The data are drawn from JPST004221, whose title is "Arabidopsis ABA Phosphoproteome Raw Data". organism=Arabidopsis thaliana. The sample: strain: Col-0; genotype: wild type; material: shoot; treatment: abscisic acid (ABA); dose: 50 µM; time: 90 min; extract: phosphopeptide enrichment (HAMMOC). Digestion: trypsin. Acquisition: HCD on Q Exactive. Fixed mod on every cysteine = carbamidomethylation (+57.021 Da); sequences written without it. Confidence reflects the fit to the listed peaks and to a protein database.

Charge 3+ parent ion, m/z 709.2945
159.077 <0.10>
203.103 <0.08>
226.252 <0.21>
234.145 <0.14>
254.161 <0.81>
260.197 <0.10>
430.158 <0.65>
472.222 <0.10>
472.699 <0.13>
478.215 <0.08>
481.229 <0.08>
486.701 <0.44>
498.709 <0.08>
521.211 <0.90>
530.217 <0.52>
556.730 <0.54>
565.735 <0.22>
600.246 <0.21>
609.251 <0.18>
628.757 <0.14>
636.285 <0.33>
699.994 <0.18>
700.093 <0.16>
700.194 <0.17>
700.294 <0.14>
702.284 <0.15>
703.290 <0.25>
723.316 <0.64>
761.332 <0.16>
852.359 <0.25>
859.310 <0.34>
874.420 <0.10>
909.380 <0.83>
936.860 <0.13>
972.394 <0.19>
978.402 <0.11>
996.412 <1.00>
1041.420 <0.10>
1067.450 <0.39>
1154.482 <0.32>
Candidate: RPHS(ph)DADLSASGESGTDESK [very strong]
PTMs: phosphorylation on S4
Formula: C80H129N26O40P
Explained intensity: 89%
Bond coverage: 11 of 19
Measured neutral mass: 2124.862 Da
Peak annotations: [(996.412, "y(10)"), (521.211, "b(9)-H2O++"), (909.380, "y(9)"), (254.161, "b(2)"), (430.158, "b(7)++"), (723.316, "y(7)"), (556.730, "b(10)-H2O++"), (530.217, "b(9)++"), (486.701, "b(8)++"), (1067.450, "y(11)"), (859.310, "b(7)"), (636.285, "y(6)"), (1154.482, "y(12)"), (852.359, "y(8)"), (703.290, "p-H2O+++"), (565.735, "b(10)++"), (600.246, "b(11)-H2O++"), (972.394, "b(8)"), (609.251, "b(11)++"), (761.332, "b(7)-H3PO4"), (702.284, "b(13)++"), (234.145, "y(2)"), (628.757, "b(12)-H2O++"), (936.860, "y(18)++"), (978.402, "y(10)-H2O"), (1041.420, "b(9)-H2O"), (159.077, "int(SA)"), (874.420, "b(8)-H3PO4"), (481.229, "b(9)-H3PO4++"), (498.709, "y(10)++"), (478.215, "y(4)")]